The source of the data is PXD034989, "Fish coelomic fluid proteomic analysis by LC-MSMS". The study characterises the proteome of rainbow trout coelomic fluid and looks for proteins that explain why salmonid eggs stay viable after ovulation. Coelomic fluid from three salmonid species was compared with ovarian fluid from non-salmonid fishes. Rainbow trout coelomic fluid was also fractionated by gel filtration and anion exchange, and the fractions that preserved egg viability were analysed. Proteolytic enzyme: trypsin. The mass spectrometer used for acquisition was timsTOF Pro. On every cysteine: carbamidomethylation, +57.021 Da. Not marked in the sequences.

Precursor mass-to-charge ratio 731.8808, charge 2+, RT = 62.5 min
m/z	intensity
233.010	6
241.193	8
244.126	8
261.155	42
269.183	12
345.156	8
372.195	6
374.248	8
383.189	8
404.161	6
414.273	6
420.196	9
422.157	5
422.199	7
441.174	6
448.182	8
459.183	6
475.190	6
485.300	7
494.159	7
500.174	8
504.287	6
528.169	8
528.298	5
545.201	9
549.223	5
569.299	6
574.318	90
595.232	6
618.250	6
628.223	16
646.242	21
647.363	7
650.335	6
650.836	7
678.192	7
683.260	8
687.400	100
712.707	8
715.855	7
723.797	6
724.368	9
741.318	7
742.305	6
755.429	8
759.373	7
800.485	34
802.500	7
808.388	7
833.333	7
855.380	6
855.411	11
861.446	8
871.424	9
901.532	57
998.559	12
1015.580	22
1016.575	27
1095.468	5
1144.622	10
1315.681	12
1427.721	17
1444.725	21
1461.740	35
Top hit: FGNENTLIAEINK 50% / FGNENTLLAEINK 50%
The I/L forms fit the peaks equally well.
Explained peaks, taking the likeliest candidate:
m/z 244.126: y2-NH3
m/z 261.155: y2
m/z 448.182: b4
m/z 459.183: internal NENT
m/z 545.201: b5-NH3
m/z 574.318: y5
m/z 646.242: b6-NH3
m/z 687.400: y6
m/z 800.485: y7
m/z 871.424: b8-H2O
m/z 901.532: y8
m/z 1015.580: y9
m/z 1016.575: y9+i
m/z 1144.622: y10
m/z 1315.681: y12